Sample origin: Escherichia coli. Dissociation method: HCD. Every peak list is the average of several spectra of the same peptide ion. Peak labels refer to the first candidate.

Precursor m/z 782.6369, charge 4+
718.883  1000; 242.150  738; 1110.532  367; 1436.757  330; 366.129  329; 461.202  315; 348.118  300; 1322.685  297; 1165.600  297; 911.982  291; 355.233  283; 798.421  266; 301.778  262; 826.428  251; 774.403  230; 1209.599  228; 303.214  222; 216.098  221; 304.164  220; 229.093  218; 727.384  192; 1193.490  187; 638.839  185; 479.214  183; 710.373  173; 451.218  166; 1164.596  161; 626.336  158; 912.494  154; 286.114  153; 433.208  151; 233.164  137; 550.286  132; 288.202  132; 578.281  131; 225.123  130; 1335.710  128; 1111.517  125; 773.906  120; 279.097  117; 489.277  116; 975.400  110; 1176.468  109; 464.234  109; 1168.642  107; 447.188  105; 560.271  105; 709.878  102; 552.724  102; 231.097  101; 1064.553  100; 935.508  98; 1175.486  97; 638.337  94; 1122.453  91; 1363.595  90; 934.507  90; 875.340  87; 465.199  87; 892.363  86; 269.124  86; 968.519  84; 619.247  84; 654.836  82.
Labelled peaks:
229.093	int. GNG
242.150	int. ALG
269.124	b3-H2O
303.214	y2
355.233	int. ALGL
489.277	y4
619.247	b6
626.336	y5
709.878	y14-H2O++
710.373	y14-H2O++ isotope
718.883	y14++
727.384	y6
773.906	y15-H2O++
774.403	y15-NH3++
798.421	y7
826.428	y16++
875.340	b8-NH3
892.363	b8
975.400	b9-H2O
1122.453	b10
1168.642	y11
1175.486	b11-H2O
1176.468	b11-NH3
1193.490	b11
1322.685	y13-NH3
1363.595	b13
1436.757	y14
ID: TANSMNC[Carbamidomethyl]LTEALGLSQPGNGSLLATHADRK, probability 90%
Mods: carbamidomethylation on C7
Molecular formula: C128H215N41O46S2
Explained intensity: 49%
Stretches of unproven order: T1-N6, C7-L8, T9-E10, L12-G13, S15-Q16, P17-N19, G20-L23, A27-D28, R29-K30